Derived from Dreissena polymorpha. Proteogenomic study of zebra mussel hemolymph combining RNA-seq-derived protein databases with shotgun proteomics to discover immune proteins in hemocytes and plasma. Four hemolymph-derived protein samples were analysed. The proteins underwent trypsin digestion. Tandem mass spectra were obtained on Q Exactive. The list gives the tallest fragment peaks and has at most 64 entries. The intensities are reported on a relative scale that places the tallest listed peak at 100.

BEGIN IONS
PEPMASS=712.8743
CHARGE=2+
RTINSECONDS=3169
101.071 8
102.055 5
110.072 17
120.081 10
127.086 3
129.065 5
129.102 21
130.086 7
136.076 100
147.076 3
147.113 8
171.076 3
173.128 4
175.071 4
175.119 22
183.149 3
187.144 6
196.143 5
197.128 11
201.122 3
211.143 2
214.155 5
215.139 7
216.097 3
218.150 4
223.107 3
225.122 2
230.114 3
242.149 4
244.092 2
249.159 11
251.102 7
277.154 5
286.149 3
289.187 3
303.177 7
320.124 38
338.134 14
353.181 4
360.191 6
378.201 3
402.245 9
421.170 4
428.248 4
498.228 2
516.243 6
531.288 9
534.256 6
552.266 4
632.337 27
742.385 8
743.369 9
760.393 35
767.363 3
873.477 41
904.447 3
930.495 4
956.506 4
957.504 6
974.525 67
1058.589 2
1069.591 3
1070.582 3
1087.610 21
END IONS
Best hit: SSYLTLQTEVQR
Conf.: 0.99
Modified residues: none
Precursor mass error: +2.3 ppm
Matched intensity: 79%
Bonds covered: 10 of 11
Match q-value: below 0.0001
Protein's organism: Dreissena polymorpha
Measured neutral mass: 1423.734 Da
Residues whose order the peaks leave open: none
Ion assignments: 136.076 (Imm-Y) | 974.525 (y8) | 873.477 (y7) | 320.124 (b3-H2O) | 760.393 (y6) | 632.337 (y5) | 175.119 (y1) | 1087.610 (y9) | 338.134 (b3) | 197.128 (int(LT-H2O)) | 249.159 (int(YL-CO)) | 402.245 (y3) | 743.369 (y6-NH3) | 531.288 (y4) | 101.071 (Imm-Q) | 742.385 (y6-H2O) | 251.102 (int(SY)) | 215.139 (int(LT)) | 303.177 (y2) | 534.256 (b5-H2O) | 957.504 (y8-NH3) | 187.144 (int(LT-CO)) | 360.191 (int(YLT-H2O)) | 214.155 (int(LQ-CO)) | 102.055 (Imm-E) | 277.154 (int(YL)) | 242.149 (int(LQ)) | 175.071 (b2) | 956.506 (y8-H2O) | 552.266 (b5) | 1070.582 (y9-NH3) | 286.149 (y2-NH3) | 378.201 (int(YLT)) | 147.076 (a2) | 230.114 (int(QT)) | 1069.591 (y9-H2O) | 223.107 (int(SY-CO))